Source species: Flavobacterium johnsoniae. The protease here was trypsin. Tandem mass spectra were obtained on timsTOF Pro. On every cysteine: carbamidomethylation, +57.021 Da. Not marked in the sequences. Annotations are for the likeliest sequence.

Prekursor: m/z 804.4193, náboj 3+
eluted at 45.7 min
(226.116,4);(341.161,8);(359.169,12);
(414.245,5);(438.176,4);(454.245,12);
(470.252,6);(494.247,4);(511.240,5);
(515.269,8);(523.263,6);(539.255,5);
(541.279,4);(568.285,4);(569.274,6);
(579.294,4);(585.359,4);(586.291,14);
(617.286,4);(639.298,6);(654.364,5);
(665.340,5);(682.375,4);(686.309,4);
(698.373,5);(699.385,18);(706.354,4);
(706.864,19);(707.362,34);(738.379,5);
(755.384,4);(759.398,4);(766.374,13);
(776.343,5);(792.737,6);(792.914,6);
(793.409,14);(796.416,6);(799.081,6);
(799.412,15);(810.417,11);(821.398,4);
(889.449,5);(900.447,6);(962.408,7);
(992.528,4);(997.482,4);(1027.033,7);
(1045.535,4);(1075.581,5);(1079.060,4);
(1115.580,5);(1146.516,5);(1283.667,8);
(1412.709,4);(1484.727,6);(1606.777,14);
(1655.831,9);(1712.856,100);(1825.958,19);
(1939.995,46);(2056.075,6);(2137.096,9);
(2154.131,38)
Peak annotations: 639.298 [y5], 776.343 [y6 +H], 889.449 [y7 +I], 1045.535 [y9 +GV], 523.263 [y9++], 1412.709 [y13], 706.864 [y13++], 792.914 [y15++ +TA], 1655.831 [y16 +A], 1712.856 [y17 +G], 1825.958 [y18 +I], 1939.995 [y19 +N], 1027.033 [y20++ +I], 2154.131 [y21 +T], 359.169 [b3 +AWT], 586.291 [b5 +IN], 699.385 [b6 +I], 2137.096 [y21-NH3], 341.161 [b3-H2O], 454.245 [b4-H2O], 568.285 [b5-H2O], 569.274 [b5-NH3], 738.379 [b7-H2O], 810.417 [b8-NH3]
Sequence: AWTINIGATAPQAAGVIHTDFEK, probability 99%
Monoisotopic mass: 2410.2281 Da
Bond coverage: 12 of 22
Protein: Ribosome-binding ATPase YchF (ychF, A0A1J7BSA8)
Neutral mass: 2410.236 Da